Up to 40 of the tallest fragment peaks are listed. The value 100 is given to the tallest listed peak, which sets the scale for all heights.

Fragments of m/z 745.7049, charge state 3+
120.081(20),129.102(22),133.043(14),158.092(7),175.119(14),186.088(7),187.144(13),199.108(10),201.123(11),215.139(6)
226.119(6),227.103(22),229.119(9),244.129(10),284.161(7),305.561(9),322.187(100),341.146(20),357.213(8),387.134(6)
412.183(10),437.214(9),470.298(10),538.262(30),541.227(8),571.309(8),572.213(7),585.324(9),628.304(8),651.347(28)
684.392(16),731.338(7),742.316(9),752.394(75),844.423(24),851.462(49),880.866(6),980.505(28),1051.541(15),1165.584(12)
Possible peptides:
- IDKIDVC[Carbamidomethyl]PENAEVTLTDFR (confidence 0.99)
Modified residues: carbamidomethylation on C7
Formula: C96H155N25O34S
Calculated mass: 2234.0889 Da
Precursor error: +1.8 ppm
Explained intensity: 89%
Measured neutral mass: 2234.093 Da
Peptide ends: one end was not made by the enzyme
Residues whose order the peaks leave open: I1-D2, P8-E9
Fragment annotation:
  175.12 y1
  322.19 y2
  437.21 y3
  538.26 y4
  651.35 y5
  752.39 y6
  851.46 y7
  980.51 y8
  1051.54 y9
  1165.58 y10
  229.12 b2
  357.21 b3
  470.30 b4
  585.32 b5
  684.39 b6
  844.42 b7
  628.30 b11^2
  158.09 y1-17
  284.16 b5-18^2
  201.12 a2
  186.09 internal NA
  187.14 internal TL-28
  199.11 internal PE-28
  215.14 internal TL
  227.10 internal PE
  244.13 internal DK
  341.15 internal PEN
  387.13 internal C[Carbamidomethyl]PE
  412.18 internal PENA
  541.23 internal PENAE
  120.08 imm. F
  133.04 imm. C(cam)

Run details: In terms of species, the sample is from Mus musculus. Conditions of this sample: treatment: pulsed SILAC heavy lysine diet. Digestion: trypsin. Fragmentation by HCD.